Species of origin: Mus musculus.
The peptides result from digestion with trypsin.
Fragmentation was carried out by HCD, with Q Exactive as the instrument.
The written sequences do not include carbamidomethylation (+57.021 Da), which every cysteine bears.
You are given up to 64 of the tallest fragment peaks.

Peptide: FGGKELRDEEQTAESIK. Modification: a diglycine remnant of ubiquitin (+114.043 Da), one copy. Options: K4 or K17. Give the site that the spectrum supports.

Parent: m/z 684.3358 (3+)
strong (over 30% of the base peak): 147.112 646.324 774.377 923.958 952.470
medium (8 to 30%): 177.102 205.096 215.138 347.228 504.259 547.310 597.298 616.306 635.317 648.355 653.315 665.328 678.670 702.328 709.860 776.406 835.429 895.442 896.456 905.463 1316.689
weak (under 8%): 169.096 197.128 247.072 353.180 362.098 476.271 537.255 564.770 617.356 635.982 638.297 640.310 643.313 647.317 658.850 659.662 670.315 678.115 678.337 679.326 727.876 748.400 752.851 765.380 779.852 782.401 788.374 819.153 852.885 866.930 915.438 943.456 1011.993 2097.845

So it is K4: FGGK(gg)ELRDEEQTAESIK. Ion(s) y1 at 147.112, y12²⁺ at 709.860 and y13²⁺ at 774.377: match for K4, no match for K17.

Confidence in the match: 0.90
Fragment matches: {"y1 +K": 147.11, "y3 +SI": 347.23, "y4 +E": 476.27, "y5 +A": 547.31, "y6 +T": 648.36, "y7 +Q": 776.41, "y8 +E": 905.46, "y11²⁺ +RDE": 653.32, "y12²⁺ +L": 709.86, "y13²⁺ +E": 774.38, "y14²⁺ +K(gg)": 895.44, "y14³⁺": 597.30, "y15²⁺ +G": 923.96, "y15³⁺": 616.31, "y16²⁺ +G": 952.47, "y16³⁺": 635.32, "b2 +FG": 205.10, "b4 +GK(gg)": 504.26, "b10²⁺": 638.30, "b11²⁺ +Q": 702.33, "b12²⁺ +T": 752.85, "b13²⁺ +A": 788.37, "b14²⁺ +E": 852.89, "y13-H2O²⁺": 765.38, "y15-NH3²⁺": 915.44, "y16-H2O²⁺": 943.46, "b9-H2O²⁺": 564.77, "b13-NH3²⁺": 779.85, "a2": 177.10, "precursor-H2O³⁺": 678.34, "precursor-NH3³⁺": 678.67}